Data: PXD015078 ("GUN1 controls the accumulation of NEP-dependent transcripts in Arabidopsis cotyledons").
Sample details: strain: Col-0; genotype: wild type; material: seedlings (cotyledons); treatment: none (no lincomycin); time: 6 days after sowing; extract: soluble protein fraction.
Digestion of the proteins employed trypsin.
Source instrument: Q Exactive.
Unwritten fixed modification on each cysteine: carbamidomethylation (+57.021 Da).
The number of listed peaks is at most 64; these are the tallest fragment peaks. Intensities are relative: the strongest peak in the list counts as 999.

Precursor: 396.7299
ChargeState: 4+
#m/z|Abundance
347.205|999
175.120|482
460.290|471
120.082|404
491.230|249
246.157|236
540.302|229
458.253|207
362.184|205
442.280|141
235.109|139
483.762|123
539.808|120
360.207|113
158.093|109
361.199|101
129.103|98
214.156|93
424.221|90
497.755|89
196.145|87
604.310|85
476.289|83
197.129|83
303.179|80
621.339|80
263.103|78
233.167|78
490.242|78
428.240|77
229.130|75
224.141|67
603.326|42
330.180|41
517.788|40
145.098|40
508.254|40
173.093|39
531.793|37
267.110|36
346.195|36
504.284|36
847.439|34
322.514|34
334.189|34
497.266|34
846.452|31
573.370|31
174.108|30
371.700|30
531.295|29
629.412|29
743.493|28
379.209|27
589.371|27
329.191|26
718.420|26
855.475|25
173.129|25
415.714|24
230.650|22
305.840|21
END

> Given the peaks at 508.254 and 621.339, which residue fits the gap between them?
The residue mass of leucine or isoleucine (L/I) is 113.084, which matches the gap of 113.085.

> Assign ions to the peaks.
y1 +R (175.120) | y2 +A (246.157) | y3 +T (347.205) | y3(2+) (174.108) | y4 +L (460.290) | y4(2+) (230.650) | y5 +L (573.370) | b3 +QIH (379.209) | b4 +E (508.254) | b5 +I (621.339) | y1-NH3 (158.093) | y2-NH3 (229.130) | y3-H2O (329.191) | y3-NH3 (330.180) | y4-H2O (442.280) | b2-H2O (224.141) | b3-H2O (361.199) | b3-NH3 (362.184) | b4-H2O (490.242) | b4-NH3 (491.230) | b5-H2O (603.326) | b5-NH3 (604.310) | b7-H2O (846.452) | b7-NH3 (847.439) | b7-NH3(2+) (424.221) | b8-H2O(2+) (497.266) | b8-NH3(2+) (497.755) | a2 (214.156) | internal TA-CO (145.098) | internal TA (173.093) | internal DF-CO (235.109) | internal DF (263.103) | internal HE (267.110) | internal IKDF (504.284) | Imm-F (120.082)

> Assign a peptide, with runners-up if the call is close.
QIHEIKDFLLTAR - near certain, 99%

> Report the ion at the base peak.
Assignment for m/z 347.205: y3, i.e. the last 3 residues (TAR), charge 1+.

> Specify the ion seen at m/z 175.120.
The peak at m/z 175.120 is assigned to y1, which represents the last residue (R), charge 1+.